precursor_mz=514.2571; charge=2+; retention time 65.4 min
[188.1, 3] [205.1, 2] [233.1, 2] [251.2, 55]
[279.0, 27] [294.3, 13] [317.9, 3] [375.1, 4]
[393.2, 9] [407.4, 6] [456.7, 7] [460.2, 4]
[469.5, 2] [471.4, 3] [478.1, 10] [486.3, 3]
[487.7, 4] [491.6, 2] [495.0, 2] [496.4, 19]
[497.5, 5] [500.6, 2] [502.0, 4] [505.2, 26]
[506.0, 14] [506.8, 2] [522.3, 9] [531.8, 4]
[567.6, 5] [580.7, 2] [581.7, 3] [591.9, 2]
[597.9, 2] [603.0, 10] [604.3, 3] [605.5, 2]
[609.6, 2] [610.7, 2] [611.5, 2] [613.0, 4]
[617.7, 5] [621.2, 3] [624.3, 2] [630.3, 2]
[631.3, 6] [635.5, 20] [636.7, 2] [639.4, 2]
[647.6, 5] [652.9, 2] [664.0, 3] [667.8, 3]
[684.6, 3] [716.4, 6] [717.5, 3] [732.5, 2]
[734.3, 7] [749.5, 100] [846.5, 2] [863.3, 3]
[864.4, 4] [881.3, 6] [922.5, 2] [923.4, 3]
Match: DYNIDIFK
ID confidence: 99%
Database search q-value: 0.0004 | Protein match: dTDP-4-dehydrorhamnose 3,5-epimerase (rfbC, A0A415LWX6) | Location: 33-40 | Species: Bacteroides thetaiotaomicron | Order not fixed by the main ion series: D1-Y2, F7-K8
Assigned peaks: 294.3 = y_2, 407.4 = y_3, 522.3 = y_4, 635.5 = y_5, 749.5 = y_6, 279.0 = b_2, 393.2 = b_3, 621.2 = b_5, 734.3 = b_6, 375.1 = b_3-18, 604.3 = b_5-17, 716.4 = b_6-18, 864.4 = b_7-17, 251.2 = a_2, 505.2 = precursor-18^2, 636.7 = y_5 isotope

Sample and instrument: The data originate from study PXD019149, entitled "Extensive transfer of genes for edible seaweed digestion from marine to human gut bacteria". The origin of the sample is Bacteroides thetaiotaomicron. Sample details: strain: 3731. Digestion: trypsin. Acquired on LTQ Orbitrap Classic with CID. Fragment masses are of low resolution, good to about 0.5 m/z.